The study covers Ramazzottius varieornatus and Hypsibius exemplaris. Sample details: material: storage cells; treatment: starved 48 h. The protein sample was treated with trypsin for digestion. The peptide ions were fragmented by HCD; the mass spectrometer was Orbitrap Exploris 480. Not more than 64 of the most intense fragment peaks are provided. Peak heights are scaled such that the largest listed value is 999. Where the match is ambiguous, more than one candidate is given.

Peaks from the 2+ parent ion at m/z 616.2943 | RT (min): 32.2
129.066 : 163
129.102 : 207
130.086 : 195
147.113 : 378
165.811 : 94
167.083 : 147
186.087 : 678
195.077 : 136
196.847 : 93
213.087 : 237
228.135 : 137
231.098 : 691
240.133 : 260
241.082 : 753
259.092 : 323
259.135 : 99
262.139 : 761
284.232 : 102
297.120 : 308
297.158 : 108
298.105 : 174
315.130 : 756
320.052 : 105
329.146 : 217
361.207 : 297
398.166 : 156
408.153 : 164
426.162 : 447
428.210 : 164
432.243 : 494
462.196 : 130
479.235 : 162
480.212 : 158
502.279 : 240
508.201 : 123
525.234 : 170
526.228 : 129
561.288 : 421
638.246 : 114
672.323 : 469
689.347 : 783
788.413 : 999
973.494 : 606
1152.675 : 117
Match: EEGQVQEAVDK
Match probability: 99%
PTMs: none; Elemental formula: C50H82N14O22; Bonds covered: 8 of 10; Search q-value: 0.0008
Explained peaks:
129.102  y(1)-H2O
130.086  y(1)-NH3
147.113  y(1)
186.087  int GQ
228.135  int QV
231.098  a(2)
241.082  b(2)-H2O
259.092  b(2)
262.139  y(2)
297.120  int EGQ-H2O
298.105  b(3)-H2O
315.130  int EGQ
329.146  int QEA
361.207  y(3)
426.162  b(4)-H2O
428.210  int VQEA
432.243  y(4)
525.234  b(5)-H2O
561.288  y(5)
672.323  y(6)-NH3
689.347  y(6)
788.413  y(7)
973.494  y(9)